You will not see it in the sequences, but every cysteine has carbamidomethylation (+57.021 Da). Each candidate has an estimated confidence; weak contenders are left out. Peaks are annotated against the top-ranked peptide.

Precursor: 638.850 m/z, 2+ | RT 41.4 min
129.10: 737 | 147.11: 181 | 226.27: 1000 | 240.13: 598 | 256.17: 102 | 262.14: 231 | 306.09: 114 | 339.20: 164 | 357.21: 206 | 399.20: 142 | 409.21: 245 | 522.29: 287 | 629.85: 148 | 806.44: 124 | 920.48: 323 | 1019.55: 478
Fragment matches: 147.11 = y1 | 262.14 = y2 | 409.21 = y3 | 522.29 = y4 | 806.44 = y7 | 920.48 = y8 | 1019.55 = y9 | 357.21 = b3 | 129.10 = y1-H2O | 240.13 = b2-H2O | 339.20 = b3-H2O | 629.85 = p-H2O^2+ | 399.20 = internal VNNA
Peptide matches:
- EKVNNAVLFDK | high
Modifications: none
Elemental formula: C57H93N15O18
Share of listed intensity explained: 76%
Cleavages seen: 7 of 10
Measured neutral mass: 1275.685 Da
Order taken from the database: E1-K2, N5-V7

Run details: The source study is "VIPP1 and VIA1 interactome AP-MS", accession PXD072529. Organisms in this study: Synechocystis sp. PCC 6803 and Chlamydomonas reinhardtii. The sample: extract: co-immunoprecipitation eluate, in-gel trypsin digest. Protease: trypsin. The spectra were recorded with HCD fragmentation.